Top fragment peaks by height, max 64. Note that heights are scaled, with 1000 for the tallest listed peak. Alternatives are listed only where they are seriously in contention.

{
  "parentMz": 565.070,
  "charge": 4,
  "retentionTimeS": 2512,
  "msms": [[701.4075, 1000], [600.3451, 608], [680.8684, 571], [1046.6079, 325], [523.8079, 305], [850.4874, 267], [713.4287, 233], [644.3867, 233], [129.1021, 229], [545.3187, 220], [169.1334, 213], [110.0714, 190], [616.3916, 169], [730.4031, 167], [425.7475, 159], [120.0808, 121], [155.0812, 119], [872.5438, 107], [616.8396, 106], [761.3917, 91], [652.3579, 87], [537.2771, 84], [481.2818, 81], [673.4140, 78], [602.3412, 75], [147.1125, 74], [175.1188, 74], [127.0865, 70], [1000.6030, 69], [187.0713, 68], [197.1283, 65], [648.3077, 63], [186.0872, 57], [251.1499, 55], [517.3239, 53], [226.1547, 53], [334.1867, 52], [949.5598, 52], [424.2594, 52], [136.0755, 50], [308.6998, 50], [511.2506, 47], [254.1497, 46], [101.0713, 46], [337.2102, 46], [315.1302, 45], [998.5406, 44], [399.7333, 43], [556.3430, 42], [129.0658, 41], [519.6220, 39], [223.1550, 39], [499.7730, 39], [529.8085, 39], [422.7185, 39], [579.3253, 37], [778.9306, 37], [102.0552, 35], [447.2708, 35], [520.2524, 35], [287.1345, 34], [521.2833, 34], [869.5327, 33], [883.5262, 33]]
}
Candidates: {"FRVAAVGPVGAGEPVHLPQTVR": "99%"}
Mods: none | Calculated monoisotopic mass: 2256.2491 Da | From protein: Obscurin (OBSCN, Q5VST9) | Location: 4594-4615 | Organism: Homo sapiens
Annotated peaks:
Q immonium	101.07
E immonium	102.06
H immonium	110.07
F immonium	120.08
int GP-CO	127.09
int GA	129.07
int GP	155.08
int PV-CO	169.13
y1	175.12
int GAG	186.09
int GE	187.07
int PV	197.13
int HL-CO	223.16
int HL	251.15
int VGP	254.15
int GAGE	315.13
int PVH	334.19
b8++	399.73
y7++	425.75
int PVHL	447.27
int PVGAGE	511.25
a5	517.32
y15+++	519.62
y9++	523.81
b5	545.32
y10-H2O++	579.33
y5	600.35
a6	616.39
y11++	616.84
b6	644.39
y12++	652.36
a7	673.41
y13++	680.87
b7	701.41
y6	713.43
y14++	730.40
y15++	778.93
y7	850.49
y8	949.56
y9	1046.61

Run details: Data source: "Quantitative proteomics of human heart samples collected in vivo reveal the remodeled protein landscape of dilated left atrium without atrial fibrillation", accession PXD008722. Species: Homo sapiens. Tissue homogenized, TCA precipitated, reduced/alkylated, Lys-C/trypsin in-solution digest, C18 SepPak desalting, high-pH reversed-phase prefractionation into 12 fractions; nano-LC C18 1 h gradient, Q Exactive HF, positive ESI, data-dependent Top12 HCD. The sample: material: right atrium biopsy; clinical group: mitral valve regurgitation; fraction: 5. The digestion used trypsin. Peptides were fragmented with HCD.